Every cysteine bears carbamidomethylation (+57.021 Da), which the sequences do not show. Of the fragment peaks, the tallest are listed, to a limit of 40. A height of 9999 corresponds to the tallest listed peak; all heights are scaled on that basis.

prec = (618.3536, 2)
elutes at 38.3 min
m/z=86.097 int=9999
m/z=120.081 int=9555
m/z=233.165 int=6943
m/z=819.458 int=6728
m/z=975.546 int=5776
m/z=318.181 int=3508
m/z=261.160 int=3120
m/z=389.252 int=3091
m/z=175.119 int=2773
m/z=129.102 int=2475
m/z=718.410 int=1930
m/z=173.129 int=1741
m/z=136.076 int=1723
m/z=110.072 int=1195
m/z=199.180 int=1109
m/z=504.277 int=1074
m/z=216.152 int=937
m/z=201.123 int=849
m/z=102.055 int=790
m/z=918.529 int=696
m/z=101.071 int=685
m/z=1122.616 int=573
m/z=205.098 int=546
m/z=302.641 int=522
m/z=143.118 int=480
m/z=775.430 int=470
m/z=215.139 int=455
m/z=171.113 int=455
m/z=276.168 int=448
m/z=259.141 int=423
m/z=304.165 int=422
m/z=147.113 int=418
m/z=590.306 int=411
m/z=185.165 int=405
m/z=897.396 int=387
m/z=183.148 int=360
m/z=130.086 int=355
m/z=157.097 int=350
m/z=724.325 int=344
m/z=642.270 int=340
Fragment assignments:
175.119 → y1
276.168 → y2
389.252 → y3
504.277 → y4
718.410 → y6
819.458 → y7
918.529 → y8
975.546 → y9
1122.616 → y10
261.160 → b2
318.181 → b3
259.141 → y2-NH3
233.165 → a2
129.102 → internal-GV-CO
157.097 → internal-GV
173.129 → internal-VT-CO
201.123 → internal-VT
205.098 → internal-FG
215.139 → internal-TL
304.165 → internal-FGV
86.097 → immonium L/I
120.081 → immonium F
Putative peptide: LFGVTTLDITR
P(correct): 0.99
Molecular formula: C56H94N14O17 | Calculated monoisotopic mass: 1234.6921 Da | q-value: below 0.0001

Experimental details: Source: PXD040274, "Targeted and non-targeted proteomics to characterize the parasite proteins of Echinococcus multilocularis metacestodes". Derived from Echinococcus multilocularis. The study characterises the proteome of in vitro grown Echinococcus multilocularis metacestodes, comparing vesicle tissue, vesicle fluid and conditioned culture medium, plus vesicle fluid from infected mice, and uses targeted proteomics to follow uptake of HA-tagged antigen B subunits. Recorded for this sample: material: metacestode vesicle tissue; method: nanoLC C18, Q Exactive, data-dependent label-free. Peptides were generated by digestion with trypsin. The method of fragmentation was HCD.